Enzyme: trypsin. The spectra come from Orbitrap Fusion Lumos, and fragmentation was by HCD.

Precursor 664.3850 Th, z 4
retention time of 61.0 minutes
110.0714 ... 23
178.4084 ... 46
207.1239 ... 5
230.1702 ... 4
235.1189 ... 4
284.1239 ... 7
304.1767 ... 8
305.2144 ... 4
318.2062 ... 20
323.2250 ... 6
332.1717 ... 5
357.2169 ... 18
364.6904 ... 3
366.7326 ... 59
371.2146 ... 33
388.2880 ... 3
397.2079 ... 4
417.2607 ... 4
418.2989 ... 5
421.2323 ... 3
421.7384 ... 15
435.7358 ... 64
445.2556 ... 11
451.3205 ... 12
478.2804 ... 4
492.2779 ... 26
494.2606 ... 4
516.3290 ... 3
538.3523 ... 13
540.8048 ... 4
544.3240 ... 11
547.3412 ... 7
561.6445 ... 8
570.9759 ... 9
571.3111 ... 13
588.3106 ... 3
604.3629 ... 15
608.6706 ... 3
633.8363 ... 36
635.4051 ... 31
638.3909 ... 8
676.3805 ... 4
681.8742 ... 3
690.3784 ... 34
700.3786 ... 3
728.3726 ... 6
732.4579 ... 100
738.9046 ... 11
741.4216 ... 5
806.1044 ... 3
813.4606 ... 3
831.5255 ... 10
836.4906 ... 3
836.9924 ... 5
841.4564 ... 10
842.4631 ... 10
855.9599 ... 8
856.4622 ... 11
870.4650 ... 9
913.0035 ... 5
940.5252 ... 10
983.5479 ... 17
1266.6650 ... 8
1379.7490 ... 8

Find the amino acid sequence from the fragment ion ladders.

With a charge of 4+, the precursor at m/z 664.3850 amounts to 2653.511 Da as a neutral molecule.

Beginning at water plus a proton (19.018), read the y ions from the C-terminus:
y1 451.3205: +432.3027 = K(+304.21)
y2 538.3523: +87.0318 = S
y3 635.4051: +97.0528 = P
y4 732.4579: +97.0528 = P
y5 831.5255: +99.0676 = V
The gap from the last y ion to the whole peptide (MH+) is 1822.99, which corresponds to a gap, left open

Stepping through the b ions from the N-terminus, beginning from a proton (1.007):
b1 418.2989: +417.2916 = L/I with the terminal +304.21
b2 547.3412: +129.0423 = E
b3 604.3629: +57.0217 = G
b4 741.4216: +137.0587 = H
b5 870.4650: +129.0434 = E
b6 983.5479: +113.0829 = L/I
b(n) 1266.6650: +283.1171 = a gap consistent with P + W
b(n) 1379.7490: +113.0840 = L/I

Across the two ladders, b 1379.7490 to the complement of y 831.5255: 444.25 = a gap, left open

So far the sequence reads (+304.21)-LEGHEL<283.1171>L<444.25>VPPSK(+304.21), with masses in place of the unread parts. L = Leu or Ile.

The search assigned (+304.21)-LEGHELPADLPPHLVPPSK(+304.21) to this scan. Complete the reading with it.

The gap of 283.1171 is PAD, calculated 283.117.
The gap of 444.25 is PPHL, calculated 444.249.
Whole peptide: calculated 2653.509 Da, measured 2653.511.

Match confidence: 99%
Matched peaks: 110.07 imm(H) | 207.12 internal-PH-CO | 235.12 internal-PH | 284.12 internal-PAD | 305.21 intact tag | 318.21 y(3)^2+ | 332.17 internal-PPH | 366.73 y(4)^2+ | 371.21 b(4)^2+ | 397.21 internal-LPAD | 418.30 b(1) | 435.74 b(5)^2+ | 445.26 internal-LPPH | 451.32 y(1) | 492.28 b(6)^2+ | 494.26 internal-PADLP | 538.35 y(2) | 540.80 b(7)^2+ | 544.32 internal-PPHLV | 547.34 b(2) | 570.98 b(13)^3+ | 571.31 b(13)^3+ M+1 | 604.36 b(3) | 608.67 b(14)^3+ | 633.84 b(9)^2+ | 635.41 y(3) | 638.39 y(9)^2+ | 690.38 b(10)^2+ | 732.46 y(4) | 738.90 b(11)^2+ | 741.42 b(4) | 831.53 y(5) | 836.49 y(13)^2+ | 836.99 y(13)^2+ M+1 | 855.96 b(13)^2+ | 856.46 b(13)^2+ M+1 | 870.47 b(5) | 983.55 b(6) | 1266.67 b(9) | 1379.75 b(10)